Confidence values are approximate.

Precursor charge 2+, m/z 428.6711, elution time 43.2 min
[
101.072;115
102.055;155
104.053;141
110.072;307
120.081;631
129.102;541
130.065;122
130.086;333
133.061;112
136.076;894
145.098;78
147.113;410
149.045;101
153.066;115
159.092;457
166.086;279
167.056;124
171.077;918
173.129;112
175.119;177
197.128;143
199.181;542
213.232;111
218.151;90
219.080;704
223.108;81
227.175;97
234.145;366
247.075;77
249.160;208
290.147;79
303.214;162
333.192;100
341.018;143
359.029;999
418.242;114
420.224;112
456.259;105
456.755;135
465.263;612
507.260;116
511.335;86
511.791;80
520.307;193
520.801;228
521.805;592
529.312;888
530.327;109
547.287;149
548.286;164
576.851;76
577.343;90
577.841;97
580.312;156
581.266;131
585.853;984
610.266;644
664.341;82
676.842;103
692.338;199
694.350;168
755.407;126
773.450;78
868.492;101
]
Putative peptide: DMCSWSK (98%)
Mods: none
Elemental formula: C35H53N9O12S2
Intensity explained: 23%
Cleavages seen: 5 of 6
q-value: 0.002
Source protein: Unconventional myosin-Va (Myo5a, Q99104)
Location: 1707-1713
Organism: Mus musculus
Residues whose order the peaks leave open: D1-M2
Peaks accounted for:
[
101.072;115 <none>
102.055;155 <none>
104.053;141 <immonium M>
110.072;307 <none>
120.081;631 <none>
129.102;541 <y1-H2O>
130.065;122 <none>
130.086;333 <y1-NH3>
133.061;112 <none>
136.076;894 <none>
145.098;78 <none>
147.113;410 <y1>
149.045;101 <none>
153.066;115 <none>
159.092;457 <immonium W>
166.086;279 <none>
167.056;124 <none>
171.077;918 <none>
173.129;112 <none>
175.119;177 <none>
197.128;143 <none>
199.181;542 <none>
213.232;111 <none>
218.151;90 <none>
219.080;704 <a2>
223.108;81 <none>
227.175;97 <none>
234.145;366 <y2>
247.075;77 <b2>
249.160;208 <none>
290.147;79 <none>
303.214;162 <none>
333.192;100 <none>
341.018;143 <none>
359.029;999 <none>
418.242;114 <none>
420.224;112 <y3>
456.259;105 <none>
456.755;135 <none>
465.263;612 <none>
507.260;116 <y4>
511.335;86 <none>
511.791;80 <none>
520.307;193 <none>
520.801;228 <none>
521.805;592 <none>
529.312;888 <none>
530.327;109 <none>
547.287;149 <none>
548.286;164 <none>
576.851;76 <none>
577.343;90 <none>
577.841;97 <none>
580.312;156 <none>
581.266;131 <none>
585.853;984 <none>
610.266;644 <y5>
664.341;82 <none>
676.842;103 <none>
692.338;199 <none>
694.350;168 <none>
755.407;126 <none>
773.450;78 <none>
868.492;101 <none>
]
Likely also present: LLQRLLEDRK (3+, m/z 428.60): b2 227.175, y2 303.214, y3 418.242, b4 511.335, y4 547.287, y6 773.450

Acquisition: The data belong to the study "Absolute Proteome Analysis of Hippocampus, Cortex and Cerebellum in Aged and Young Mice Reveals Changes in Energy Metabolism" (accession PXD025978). The sample was prepared from Mus musculus. Sample details: strain: C57BL/10J; extract: SDS lysate, MED FASP LysC and trypsin digest. Digest: trypsin. Fragment spectra were generated by HCD and measured on Q Exactive HF.